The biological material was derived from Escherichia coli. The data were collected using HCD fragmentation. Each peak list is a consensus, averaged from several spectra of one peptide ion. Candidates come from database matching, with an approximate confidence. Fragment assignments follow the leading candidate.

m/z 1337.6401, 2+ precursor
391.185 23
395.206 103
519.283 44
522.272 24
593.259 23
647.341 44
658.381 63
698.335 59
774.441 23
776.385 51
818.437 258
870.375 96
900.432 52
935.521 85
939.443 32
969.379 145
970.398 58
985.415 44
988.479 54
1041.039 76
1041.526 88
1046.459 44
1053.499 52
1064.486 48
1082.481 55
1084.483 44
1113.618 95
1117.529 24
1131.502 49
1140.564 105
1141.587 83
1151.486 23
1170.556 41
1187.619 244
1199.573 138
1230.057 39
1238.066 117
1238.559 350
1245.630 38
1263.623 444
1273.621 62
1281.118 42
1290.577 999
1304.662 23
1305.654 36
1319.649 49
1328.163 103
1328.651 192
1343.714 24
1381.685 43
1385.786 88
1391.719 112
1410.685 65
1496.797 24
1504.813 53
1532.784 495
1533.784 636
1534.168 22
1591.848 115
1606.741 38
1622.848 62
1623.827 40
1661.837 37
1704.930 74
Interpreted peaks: 391.185 y3+ +DEK; 519.283 y4+ +K; 647.341 y5+ +Q; 776.385 y6+ +E; 939.443 y7+ +Y; 1041.526 y18++; 1281.118 y23++; 593.259 b6+; 969.379 b10+; 1082.481 b11+ +I; 1410.685 b14+ +SLK; 1151.486 b12-H2O+; 1328.651 prec-H2O++; 970.398 b10+ isotope
Rank 1: IGYSGDSSSDISLKPLN[Deamidated]YEQKDEK
Estimated confidence: 90%
Competing matches: none in contention
Elemental formula: C115H180N28O45
Backbone bonds with an ion: 10 of 23
Organism: Escherichia coli